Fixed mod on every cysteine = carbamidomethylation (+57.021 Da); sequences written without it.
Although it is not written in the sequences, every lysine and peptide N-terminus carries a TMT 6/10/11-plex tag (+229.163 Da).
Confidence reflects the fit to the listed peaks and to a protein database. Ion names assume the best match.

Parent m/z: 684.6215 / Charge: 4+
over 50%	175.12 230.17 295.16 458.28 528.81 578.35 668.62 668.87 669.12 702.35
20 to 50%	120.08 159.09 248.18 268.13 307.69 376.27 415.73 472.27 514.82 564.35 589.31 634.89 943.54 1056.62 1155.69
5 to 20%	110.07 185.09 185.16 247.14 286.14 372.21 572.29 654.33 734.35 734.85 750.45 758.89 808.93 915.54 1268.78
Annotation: 175.12 = y1 +R; 589.31 = y5; 295.16 = y5²⁺; 734.35 = y13²⁺; 307.69 = b3²⁺ +IRD; 372.21 = b4²⁺ +E; 415.73 = b5²⁺ +S; 943.54 = b6 +I; 472.27 = b6²⁺; 1056.62 = b7 +I; 528.81 = b7²⁺; 1155.69 = b8 +V; 578.35 = b8²⁺; 1268.78 = b9 +I; 634.89 = b9²⁺; 572.29 = y5-NH3; 702.35 = y13-CH4SO²⁺; 915.54 = a6; 668.62 = p-CH4SO⁴⁺; 185.09 = int PS; 268.13 = int PST-H2O; 286.14 = int PST; 120.08 = imm(F); 230.17 = whole tag; 668.87 = p-CH4SO⁴⁺ iso1; 669.12 = p-CH4SO⁴⁺ iso2; 734.85 = y13²⁺ iso1
Match: IRDESIIVIPSTLAFM(ox)DSGNRR (highly likely, 90%)
Mods: oxidation on M16
Calculated monoisotopic mass: 2734.4639 Da
Mass error: -2.6 ppm
Share of listed intensity explained: 79%
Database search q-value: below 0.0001
Species: Mus musculus
Precursor neutral mass: 2734.457 Da

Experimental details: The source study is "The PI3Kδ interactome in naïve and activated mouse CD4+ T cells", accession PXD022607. Sample origin: Mus musculus. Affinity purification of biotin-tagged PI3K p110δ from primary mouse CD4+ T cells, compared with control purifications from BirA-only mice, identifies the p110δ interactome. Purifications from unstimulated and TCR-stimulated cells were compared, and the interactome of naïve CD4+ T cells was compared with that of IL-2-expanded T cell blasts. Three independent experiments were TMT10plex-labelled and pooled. Conditions of this sample: material: CD4+ T cell blasts; extract: streptavidin affinity purification; mixed: p110δ-AviTag vs control pull-down, unstimulated vs TCR-stimulated. For digestion, trypsin was used. The fragmentation method was HCD, and the measurements were made on Q Exactive Plus.